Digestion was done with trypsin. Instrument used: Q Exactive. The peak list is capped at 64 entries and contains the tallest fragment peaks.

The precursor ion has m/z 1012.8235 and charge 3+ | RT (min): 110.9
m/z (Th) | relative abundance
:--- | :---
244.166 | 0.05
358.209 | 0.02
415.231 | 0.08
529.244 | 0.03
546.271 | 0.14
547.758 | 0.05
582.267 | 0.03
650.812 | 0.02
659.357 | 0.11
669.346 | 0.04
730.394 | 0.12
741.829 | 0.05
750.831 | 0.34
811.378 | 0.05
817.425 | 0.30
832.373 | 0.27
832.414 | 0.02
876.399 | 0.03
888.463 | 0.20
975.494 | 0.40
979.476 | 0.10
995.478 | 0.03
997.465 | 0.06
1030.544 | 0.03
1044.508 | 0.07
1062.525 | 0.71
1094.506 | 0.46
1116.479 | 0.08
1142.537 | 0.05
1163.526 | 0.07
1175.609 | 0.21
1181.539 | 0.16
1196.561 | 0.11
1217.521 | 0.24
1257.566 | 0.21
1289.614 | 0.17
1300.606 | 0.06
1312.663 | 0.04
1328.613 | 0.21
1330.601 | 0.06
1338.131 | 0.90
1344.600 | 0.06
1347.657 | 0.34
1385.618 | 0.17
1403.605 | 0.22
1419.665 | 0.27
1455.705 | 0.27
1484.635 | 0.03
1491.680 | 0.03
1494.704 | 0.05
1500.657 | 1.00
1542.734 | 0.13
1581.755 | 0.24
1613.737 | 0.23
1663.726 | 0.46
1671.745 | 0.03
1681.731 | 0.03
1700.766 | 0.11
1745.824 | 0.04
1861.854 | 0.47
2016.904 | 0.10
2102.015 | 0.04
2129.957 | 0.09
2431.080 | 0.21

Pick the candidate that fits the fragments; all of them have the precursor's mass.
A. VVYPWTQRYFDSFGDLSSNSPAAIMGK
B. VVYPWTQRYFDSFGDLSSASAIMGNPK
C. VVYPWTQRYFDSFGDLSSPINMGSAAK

Selected: B, VVYPWTQRYFDSFGDLSSASAIMGNPK.

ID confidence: 99%
Ion assignments:
244.17  y2
358.21  y3
415.23  y4
546.27  y5
659.36  y6
730.39  y7
817.43  y8
888.46  y9
975.49  y10
1062.53  y11
1175.61  y12
1347.66  y14
1581.76  y16
1196.56  y22^2
1289.61  y23^2
1338.13  y24^2
1419.67  y25^2
1030.54  b8
1455.71  b11
1542.73  b12
1861.85  b15
529.24  y5-NH3
1044.51  y11-H2O
582.27  int RYFD
669.35  int PWTQR
832.41  int PWTQRY